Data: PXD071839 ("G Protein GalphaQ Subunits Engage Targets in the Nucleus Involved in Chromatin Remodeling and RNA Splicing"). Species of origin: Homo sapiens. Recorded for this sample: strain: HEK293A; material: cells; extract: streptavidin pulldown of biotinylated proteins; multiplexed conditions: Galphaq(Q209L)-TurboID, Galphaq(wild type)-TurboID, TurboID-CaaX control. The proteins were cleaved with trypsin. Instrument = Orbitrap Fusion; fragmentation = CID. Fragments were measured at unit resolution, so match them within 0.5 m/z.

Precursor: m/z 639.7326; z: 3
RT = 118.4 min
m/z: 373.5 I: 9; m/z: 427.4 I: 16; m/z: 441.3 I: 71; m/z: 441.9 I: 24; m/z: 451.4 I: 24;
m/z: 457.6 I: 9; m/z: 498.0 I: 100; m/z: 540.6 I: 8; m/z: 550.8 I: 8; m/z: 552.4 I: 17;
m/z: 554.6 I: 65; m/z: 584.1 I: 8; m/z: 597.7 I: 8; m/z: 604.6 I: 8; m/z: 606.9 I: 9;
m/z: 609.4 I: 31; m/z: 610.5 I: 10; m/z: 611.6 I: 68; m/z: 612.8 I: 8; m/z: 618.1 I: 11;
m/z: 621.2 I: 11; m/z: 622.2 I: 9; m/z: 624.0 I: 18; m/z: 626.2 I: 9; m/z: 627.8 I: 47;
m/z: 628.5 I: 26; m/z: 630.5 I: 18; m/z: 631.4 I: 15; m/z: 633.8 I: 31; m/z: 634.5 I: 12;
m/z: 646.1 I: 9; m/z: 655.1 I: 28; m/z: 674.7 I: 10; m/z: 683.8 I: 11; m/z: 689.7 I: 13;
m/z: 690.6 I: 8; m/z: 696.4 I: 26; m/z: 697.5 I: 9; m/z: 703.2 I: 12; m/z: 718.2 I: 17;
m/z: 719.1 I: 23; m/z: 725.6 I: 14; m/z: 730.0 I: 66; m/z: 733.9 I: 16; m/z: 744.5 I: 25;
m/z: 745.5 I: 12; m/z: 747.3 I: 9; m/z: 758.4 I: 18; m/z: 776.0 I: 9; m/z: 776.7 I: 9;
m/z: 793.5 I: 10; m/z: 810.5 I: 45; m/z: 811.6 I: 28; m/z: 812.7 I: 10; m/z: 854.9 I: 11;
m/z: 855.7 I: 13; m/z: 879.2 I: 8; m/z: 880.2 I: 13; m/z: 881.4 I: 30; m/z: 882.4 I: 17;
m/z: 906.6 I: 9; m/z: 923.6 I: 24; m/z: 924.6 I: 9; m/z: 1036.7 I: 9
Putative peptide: [+304.2071]-VLNLHLLNSGTK[+304.2071]
Match probability: 0.99
PTMs: a TMTpro tag on the N-terminus and a TMTpro tag on K12; Formula: C74[13C]14H151N19[15N]4O23; Calculated mass: 1916.1704 Da; Matched intensity: 50%; Bonds covered: 8 of 11; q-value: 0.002; From protein: Transmembrane protein 131 (TMEM131, Q92545); Location: 342-353; Species: Homo sapiens; Observed mass: 1916.176 Da
Peak assignments: b(5)^2+ 441.3 | y(1) 451.4 | b(6)^2+ 498.0 | y(2) 552.4 | b(7)^2+ 554.6 | y(3) 609.4 | y(3) isotope 610.5 | b(8)^2+ 611.6 | precursor-H2O^3+ 633.8 | b(9)^2+ 655.1 | y(4) 696.4 | y(4) isotope 697.5 | b(11)^2+ 733.9 | b(4) 744.5 | b(4) isotope 745.5 | y(5) 810.5 | y(5) isotope 811.6 | y(6) 923.6 | y(6) isotope 924.6 | y(7) 1036.7